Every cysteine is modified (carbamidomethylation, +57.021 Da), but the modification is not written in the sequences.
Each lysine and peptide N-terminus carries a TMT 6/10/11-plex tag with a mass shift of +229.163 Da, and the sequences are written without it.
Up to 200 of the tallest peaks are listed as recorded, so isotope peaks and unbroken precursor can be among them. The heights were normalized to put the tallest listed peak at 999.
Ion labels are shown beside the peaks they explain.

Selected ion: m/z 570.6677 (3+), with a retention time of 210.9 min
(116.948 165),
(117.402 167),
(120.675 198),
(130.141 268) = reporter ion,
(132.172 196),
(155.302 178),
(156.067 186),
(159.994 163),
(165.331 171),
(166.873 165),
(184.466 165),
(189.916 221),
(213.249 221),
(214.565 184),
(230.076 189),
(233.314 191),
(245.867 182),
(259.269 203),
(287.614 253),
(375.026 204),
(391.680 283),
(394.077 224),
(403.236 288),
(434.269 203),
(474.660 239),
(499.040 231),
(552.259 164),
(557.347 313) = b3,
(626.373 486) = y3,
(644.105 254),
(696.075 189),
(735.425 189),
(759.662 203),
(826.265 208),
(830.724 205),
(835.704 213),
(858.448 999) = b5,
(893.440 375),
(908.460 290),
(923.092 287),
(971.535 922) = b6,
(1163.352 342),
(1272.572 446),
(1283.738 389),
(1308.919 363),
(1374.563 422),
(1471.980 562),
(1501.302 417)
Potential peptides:
1. DLVWDLIYSK [0.90]
PTMs: only the fixed ones; Chemical formula: C76[13C]8H130N14[15N]2O21; Mass error: +0.4 ppm; Share of listed intensity explained: 22%; Cleavages seen: 4 of 9; Species: Mytilus galloprovincialis; Observed mass: 1708.981 Da; Stretches of unproven order: D1-V3, W4-D5, Y8-K10

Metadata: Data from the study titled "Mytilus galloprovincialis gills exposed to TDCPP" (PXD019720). Sample origin: Mytilus galloprovincialis. Experimental condition: run type: fraction series; material: gills; mixed conditions: control, solvent control (acetone) and TDCPP 10 µg/L at 7 and 28 days; extract: high pH reversed-phase peptide fraction; fraction: fraction 7. Proteins were cut into peptides with trypsin. Mass spectrometer used: LTQ Orbitrap Elite.